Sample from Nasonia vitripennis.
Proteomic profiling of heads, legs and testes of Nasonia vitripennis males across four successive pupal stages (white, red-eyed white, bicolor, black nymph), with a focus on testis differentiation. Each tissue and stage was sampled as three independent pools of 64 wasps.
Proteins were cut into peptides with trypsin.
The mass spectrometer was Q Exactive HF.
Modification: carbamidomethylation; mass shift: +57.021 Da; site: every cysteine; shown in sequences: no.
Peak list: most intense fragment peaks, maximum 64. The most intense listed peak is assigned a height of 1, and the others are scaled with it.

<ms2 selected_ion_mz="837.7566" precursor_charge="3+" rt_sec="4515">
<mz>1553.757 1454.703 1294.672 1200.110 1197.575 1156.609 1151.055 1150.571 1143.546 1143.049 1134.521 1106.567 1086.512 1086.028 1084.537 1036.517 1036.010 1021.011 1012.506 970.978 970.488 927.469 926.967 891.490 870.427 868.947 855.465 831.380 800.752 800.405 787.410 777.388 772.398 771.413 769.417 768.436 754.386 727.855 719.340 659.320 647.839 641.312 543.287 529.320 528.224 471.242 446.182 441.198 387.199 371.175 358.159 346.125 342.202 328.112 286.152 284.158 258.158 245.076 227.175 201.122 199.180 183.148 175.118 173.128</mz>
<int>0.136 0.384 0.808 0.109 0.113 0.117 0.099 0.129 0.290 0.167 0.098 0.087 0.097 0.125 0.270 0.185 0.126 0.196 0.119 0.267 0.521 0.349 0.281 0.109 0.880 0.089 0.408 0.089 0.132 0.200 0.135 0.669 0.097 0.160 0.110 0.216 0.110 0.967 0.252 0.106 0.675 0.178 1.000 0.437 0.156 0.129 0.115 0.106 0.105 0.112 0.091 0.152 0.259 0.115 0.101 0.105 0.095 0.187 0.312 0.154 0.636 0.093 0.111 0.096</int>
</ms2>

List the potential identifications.
1) LLDETSLWVCPINDSPKPPSSR (prob. 99%)

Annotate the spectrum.
173.128 is int. SL-CO, 175.118 is y1+, 199.180 is a2+, 201.122 is int. SL, 227.175 is b2+, 245.076 is int. DE, 258.158 is int. WV-CO, 286.152 is int. WV, 328.112 is int. DET-H2O, 342.202 is b3+, 346.125 is int. DET, 358.159 is int. LDE, 371.175 is int. CPI, 387.199 is int. SLW, 446.182 is int. WVC, 471.242 is b4+, 543.287 is y5+, 641.312 is b6-H2O+, 647.839 is y12++, 659.320 is b6+, 719.340 is y13-NH3++, 727.855 is y13++, 754.386 is b7-H2O+, 768.436 is y7+, 772.398 is b7+, 777.388 is y14++, 855.465 is y8+, 870.427 is y15++, 926.967 is y16++, 927.469 is y16++ iso1, 970.488 is y9+, 1012.506 is y18-NH3++, 1021.011 is y18++, 1084.537 is y10+, 1134.521 is y20-NH3++, 1143.049 is y20++, 1143.546 is y20++ iso1, 1294.672 is y12+, 1454.703 is y13+, 1553.757 is y14+

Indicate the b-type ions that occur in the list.
b2, b3, b4, b6 and b7.

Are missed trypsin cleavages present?
Missed sites: 0.